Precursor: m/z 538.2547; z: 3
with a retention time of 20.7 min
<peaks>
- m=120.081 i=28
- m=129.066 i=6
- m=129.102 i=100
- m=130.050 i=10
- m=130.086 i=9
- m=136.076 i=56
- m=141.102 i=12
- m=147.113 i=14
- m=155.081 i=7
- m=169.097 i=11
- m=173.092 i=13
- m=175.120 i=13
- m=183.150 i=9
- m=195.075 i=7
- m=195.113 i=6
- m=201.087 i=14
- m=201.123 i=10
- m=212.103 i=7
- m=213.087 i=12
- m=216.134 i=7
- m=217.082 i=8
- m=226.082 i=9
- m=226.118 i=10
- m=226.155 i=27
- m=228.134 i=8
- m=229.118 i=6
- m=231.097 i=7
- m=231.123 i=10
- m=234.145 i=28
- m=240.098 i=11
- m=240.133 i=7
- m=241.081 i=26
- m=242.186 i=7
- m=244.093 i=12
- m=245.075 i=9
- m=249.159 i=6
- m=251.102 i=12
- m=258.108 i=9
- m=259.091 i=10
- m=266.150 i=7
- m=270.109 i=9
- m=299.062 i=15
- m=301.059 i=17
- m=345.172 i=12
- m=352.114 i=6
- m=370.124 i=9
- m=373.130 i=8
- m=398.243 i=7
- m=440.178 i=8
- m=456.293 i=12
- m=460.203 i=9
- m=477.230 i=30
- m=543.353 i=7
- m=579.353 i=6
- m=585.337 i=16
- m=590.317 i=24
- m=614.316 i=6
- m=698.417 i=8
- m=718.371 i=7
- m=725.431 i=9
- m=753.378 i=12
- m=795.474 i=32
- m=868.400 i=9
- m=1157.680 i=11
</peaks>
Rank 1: LKDEQMDYLNESK - confident
Calculated mass: 1611.7450 Da | Mass error: -1.7 ppm | Share of listed intensity explained: 37% | Bond coverage: 8 of 12 | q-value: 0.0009 | Neutral mass: 1611.742 Da
Fragment matches: y1-H2O (129.10); Imm-Y (136.08); y4 (477.23); y2 (234.15); y5 (590.32); y1 (147.11); y3-H2O(2+) (173.09); y6 (753.38); y1-NH3 (130.09); y4-NH3 (460.20); y7 (868.40); y2-H2O (216.13); b2 (242.19); b5 (614.32)

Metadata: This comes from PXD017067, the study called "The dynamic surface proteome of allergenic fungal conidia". Recorded for this sample: organism: Alternaria alternata; material: resting conidia. The protease here was trypsin. Mass spectrometer used: Q Exactive.